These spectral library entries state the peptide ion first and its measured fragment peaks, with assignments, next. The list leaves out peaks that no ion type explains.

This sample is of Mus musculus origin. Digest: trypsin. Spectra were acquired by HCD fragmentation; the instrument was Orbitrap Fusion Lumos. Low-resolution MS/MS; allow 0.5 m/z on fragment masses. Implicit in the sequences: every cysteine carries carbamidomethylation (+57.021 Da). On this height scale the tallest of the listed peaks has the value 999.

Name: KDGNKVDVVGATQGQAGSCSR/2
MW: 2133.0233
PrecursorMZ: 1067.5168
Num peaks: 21
175.1 213 y(1)
398.2 254 b(4)-NH3
422.2 231 y(3)
543.3 817 b(5)
566.2 272 y(5)
624.3 657 b(6)-H2O
625.4 328 b(6)-H2O+i
637.3 330 y(6)
642.2 300 b(6)
747.3 224 y(7)-H2O or y(15)(2+)
757.4 820 b(7)
758.4 267 b(7)+i
822.3 675 y(8)
839.4 268 b(8)-NH3
856.4 684 b(8)
946.3 999 y(19)(2+)
955.4 463 b(9)
1179.5 232 y(12)
1278.6 264 y(13)
1492.7 211 y(15)
1591.9 273 y(16)
Confidence in the match: very strong

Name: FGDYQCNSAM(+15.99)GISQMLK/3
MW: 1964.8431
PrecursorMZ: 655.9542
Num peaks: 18
120.1 999 Imm-F
129.2 241 y(1)-H2O
136.2 298 Imm-Y
147.1 448 y(1)
260.2 232 y(2)
320.1 345 b(3)
462.2 306 y(8)(2+)
477.6 389 b(8)-H2O(2+)
486.7 398 b(8)(2+)
519.2 270 y(4)
606.3 808 y(5)
607.4 305 y(5)+i
611.3 292 b(5)
719.4 285 y(6)
776.4 964 y(7)
777.4 547 y(7)+i
923.4 617 y(8)
924.4 254 y(8)+i
Confidence in the match: very strong

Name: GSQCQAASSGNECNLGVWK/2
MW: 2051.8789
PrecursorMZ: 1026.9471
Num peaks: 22
129.1 174 y(1)-H2O
145.1 176 b(2)
147.1 350 y(1)
159.1 292 Imm-W
255.1 236 b(3)-H2O
273.0 209 b(3)
333.2 747 y(2)
415.1 163 b(4)-H2O
432.2 280 y(3)
433.2 387 b(4)
489.2 999 y(4)
490.2 300 y(4)+i
602.3 364 y(5)
614.4 336 b(6)-H2O
632.3 287 b(6)
685.2 225 b(7)-H2O
703.1 223 b(7)
716.4 216 y(6)
876.4 342 y(7)
945.9 209 y(17)-H2O(2+)
1421.6 263 y(13)
1492.7 164 y(14)
Confidence in the match: very strong